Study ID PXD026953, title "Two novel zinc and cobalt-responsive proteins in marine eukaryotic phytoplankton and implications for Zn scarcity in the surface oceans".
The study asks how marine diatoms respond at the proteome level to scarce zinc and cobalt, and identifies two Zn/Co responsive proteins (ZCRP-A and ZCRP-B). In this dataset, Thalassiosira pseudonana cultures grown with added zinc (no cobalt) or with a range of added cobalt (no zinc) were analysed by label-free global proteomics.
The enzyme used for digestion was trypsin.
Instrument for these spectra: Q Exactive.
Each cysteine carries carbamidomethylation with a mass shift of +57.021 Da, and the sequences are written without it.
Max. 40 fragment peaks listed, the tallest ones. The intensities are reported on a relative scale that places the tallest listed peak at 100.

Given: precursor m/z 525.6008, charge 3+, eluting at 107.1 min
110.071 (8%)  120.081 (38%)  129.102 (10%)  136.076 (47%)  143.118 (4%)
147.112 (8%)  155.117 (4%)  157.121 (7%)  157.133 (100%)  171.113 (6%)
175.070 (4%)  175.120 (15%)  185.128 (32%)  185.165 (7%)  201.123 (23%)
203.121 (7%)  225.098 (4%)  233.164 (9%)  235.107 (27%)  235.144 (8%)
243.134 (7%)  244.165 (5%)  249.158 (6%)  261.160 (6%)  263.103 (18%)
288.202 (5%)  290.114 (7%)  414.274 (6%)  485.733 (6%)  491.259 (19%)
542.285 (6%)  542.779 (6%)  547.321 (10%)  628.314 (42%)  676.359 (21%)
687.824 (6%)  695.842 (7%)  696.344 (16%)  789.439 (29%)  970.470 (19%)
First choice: AIGSYLDNLHSSAAR (confidence 90%)
Calculated monoisotopic mass: 1573.7849 Da | Mass error: -2.7 ppm | Matched intensity: 52% | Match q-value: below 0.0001 | From protein: Diatom pyrenoid component 2 domain-containing protein (THAPSDRAFT_1786, B8BRY1) | Residues: 790-804 | Observed mass: 1573.781 Da | Residues whose order the peaks leave open: A1-I2, G3-Y5, D7-L9, S11-A14
Peak identities:
a2: 157.133
imm Y: 136.076
y6: 628.314
b2: 185.128
y9: 970.470
y5: 491.259
y1: 175.120
imm H: 110.071
y13++: 695.842
y9++: 485.733
b10++: 542.779
y10++: 542.285
internal IG: 171.113
internal HS: 225.098
internal IG-CO: 143.118